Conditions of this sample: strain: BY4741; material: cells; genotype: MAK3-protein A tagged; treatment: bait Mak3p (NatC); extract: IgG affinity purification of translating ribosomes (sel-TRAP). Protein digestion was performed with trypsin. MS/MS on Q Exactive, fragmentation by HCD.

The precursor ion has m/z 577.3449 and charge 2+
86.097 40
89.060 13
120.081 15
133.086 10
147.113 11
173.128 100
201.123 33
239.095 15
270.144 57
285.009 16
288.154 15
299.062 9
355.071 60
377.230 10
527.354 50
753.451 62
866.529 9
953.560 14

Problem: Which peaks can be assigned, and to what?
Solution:
147.113  y1
527.354  y5
753.451  y7
377.230  y7++
866.529  y8
953.560  y9
201.123  b2
288.154  b3
270.144  b3-H2O
173.128  a2
86.097  Imm-L/I

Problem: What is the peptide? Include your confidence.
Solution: {"SLSLPEPLGLK": "near certain, 99%"}

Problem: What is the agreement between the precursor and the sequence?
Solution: The m/z calculates to 577.3450, so the error is -0.2 ppm.

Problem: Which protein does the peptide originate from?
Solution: General negative regulator of transcription subunit 1 (CDC39, P25655), residues 1245 to 1255.

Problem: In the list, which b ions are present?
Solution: b2 and b3.

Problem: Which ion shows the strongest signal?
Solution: Identity of m/z 173.128: a2 - the first 2 residues (SL), charge 1+, minus CO.